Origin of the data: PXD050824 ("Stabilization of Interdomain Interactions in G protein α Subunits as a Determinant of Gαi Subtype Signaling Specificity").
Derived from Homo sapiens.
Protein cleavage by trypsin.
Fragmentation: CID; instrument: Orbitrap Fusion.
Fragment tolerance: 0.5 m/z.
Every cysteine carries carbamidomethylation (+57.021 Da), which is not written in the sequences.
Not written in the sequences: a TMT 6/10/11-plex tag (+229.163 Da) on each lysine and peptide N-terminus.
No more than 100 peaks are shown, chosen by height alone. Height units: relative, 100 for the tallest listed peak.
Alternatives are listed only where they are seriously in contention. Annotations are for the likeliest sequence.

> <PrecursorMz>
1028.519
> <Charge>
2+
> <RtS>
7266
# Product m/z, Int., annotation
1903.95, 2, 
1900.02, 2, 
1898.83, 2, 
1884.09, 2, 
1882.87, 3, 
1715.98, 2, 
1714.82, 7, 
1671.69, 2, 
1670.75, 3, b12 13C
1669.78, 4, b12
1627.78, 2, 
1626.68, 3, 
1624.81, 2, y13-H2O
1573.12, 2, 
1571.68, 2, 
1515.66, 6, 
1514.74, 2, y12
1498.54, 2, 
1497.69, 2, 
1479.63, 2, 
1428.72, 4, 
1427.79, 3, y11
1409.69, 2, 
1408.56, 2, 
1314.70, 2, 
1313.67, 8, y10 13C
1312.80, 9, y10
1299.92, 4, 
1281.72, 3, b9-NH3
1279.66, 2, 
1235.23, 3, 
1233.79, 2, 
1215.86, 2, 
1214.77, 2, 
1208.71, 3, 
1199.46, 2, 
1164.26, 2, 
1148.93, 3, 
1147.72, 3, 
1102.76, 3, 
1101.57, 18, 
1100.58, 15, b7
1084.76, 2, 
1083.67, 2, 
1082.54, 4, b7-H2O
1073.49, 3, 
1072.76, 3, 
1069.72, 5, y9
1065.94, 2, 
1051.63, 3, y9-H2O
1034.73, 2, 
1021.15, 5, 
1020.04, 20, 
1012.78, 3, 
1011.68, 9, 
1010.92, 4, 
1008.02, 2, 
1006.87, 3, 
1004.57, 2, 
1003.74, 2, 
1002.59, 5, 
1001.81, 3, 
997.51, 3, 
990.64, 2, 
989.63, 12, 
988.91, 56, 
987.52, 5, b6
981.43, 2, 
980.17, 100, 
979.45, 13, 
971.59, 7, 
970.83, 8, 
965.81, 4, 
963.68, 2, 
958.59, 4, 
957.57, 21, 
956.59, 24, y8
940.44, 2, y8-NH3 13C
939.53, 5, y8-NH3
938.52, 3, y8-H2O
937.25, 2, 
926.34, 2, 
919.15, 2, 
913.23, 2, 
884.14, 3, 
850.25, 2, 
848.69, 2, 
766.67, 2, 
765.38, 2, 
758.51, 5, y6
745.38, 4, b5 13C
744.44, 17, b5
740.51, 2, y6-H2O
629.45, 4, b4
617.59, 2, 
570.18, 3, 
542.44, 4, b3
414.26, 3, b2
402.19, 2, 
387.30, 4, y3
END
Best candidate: IAQSDY(ph)IPTQQDVLR, probability 0.95
PTMs: phosphorylation on Y6; Elemental formula: C84[13C]4H144N22[15N]O31P; Backbone bonds with an ion: 8 of 14; From protein: Guanine nucleotide-binding protein G(i) subunit alpha-2 (GNAI2, P04899); Protein positions: 163-177; Observed mass: 2055.023 Da